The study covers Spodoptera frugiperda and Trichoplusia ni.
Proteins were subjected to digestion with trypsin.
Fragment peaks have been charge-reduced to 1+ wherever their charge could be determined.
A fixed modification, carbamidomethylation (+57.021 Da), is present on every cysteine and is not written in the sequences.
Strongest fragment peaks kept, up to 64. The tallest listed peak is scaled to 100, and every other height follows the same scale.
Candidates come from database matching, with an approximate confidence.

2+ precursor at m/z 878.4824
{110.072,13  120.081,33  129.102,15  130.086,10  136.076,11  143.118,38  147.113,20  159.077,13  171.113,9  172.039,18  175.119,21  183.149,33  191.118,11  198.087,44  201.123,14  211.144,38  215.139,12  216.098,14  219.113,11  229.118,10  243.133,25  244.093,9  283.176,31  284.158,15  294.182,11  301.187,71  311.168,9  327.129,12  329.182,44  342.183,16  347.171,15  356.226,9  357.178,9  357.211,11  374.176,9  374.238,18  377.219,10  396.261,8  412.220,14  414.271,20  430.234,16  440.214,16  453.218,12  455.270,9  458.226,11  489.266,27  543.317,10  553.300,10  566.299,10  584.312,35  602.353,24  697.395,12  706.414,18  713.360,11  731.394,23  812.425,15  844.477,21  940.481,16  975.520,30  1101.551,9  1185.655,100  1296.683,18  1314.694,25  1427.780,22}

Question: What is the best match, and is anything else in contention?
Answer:
1. GTGIIEPIMLEIDQVK (99%)

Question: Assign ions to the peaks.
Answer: 129.102 = y1-H2O | 130.086 = y1-NH3 | 147.113 = y1 | 159.077 = b2 | 198.087 = b3-H2O | 216.098 = b3 | 301.187 = a4 | 311.168 = b4-H2O | 329.182 = b4 | 342.183 = internal PIM | 357.178 = internal IDQ | 357.211 = y3-NH3 | 374.176 = internal MLE | 374.238 = y3 | 455.270 = internal PIML | 489.266 = y4 | 553.300 = b6-H2O | 584.312 = internal PIMLE | 602.353 = y5 | 697.395 = internal PIMLEI | 731.394 = y6 | 844.477 = y7 | 975.520 = y8 | 1185.655 = y10 | 1296.683 = y11-H2O | 1314.694 = y11 | 1427.780 = y12

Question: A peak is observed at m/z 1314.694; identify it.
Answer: mz=1314.694; ion=y11; description=the last 11 residues (EPIMLEIDQVK), charge 1+